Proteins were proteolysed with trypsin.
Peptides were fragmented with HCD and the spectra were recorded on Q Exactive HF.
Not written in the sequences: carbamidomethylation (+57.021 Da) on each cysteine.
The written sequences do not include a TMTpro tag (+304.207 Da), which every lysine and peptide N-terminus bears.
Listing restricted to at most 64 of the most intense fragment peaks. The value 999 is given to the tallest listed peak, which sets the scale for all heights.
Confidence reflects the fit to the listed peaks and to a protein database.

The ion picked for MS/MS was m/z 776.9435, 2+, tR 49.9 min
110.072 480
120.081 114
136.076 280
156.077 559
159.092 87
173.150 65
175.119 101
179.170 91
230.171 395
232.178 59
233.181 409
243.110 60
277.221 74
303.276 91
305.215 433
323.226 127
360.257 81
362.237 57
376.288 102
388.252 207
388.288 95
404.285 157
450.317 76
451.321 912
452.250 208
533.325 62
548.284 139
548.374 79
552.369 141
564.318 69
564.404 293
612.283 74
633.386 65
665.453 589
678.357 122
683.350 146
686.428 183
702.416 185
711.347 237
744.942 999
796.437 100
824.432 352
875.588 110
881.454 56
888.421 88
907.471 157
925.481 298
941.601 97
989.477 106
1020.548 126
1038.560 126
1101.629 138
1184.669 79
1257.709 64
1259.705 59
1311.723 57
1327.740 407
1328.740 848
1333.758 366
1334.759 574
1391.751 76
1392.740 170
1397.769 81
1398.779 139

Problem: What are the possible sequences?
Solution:
  M(ox)CYLTIK, 98%

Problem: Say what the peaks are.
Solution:
mz,ion
451.321,y1
564.404,y2
665.453,y3
941.601,y5
1101.629,y6
452.250,b1
612.283,b2
888.421,b4
989.477,b5
548.284,b2-CH4SO
711.347,b3-CH4SO
824.432,b4-CH4SO
925.481,b5-CH4SO
1038.560,b6-CH4SO
744.942,prec-CH4SO^2
136.076,imm(Y)
305.215,tag ion

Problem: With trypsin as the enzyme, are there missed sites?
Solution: Missed cleavages: none.

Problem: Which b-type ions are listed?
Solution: b1, b2, b4 and b5.

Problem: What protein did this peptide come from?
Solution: Coatomer subunit gamma-2 (COPG2, Q9UBF2), residues 87 to 93; number of other genes with the same peptide: 1.

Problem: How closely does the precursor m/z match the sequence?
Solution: Calculated m/z 776.9398 implies an error of +4.8 ppm.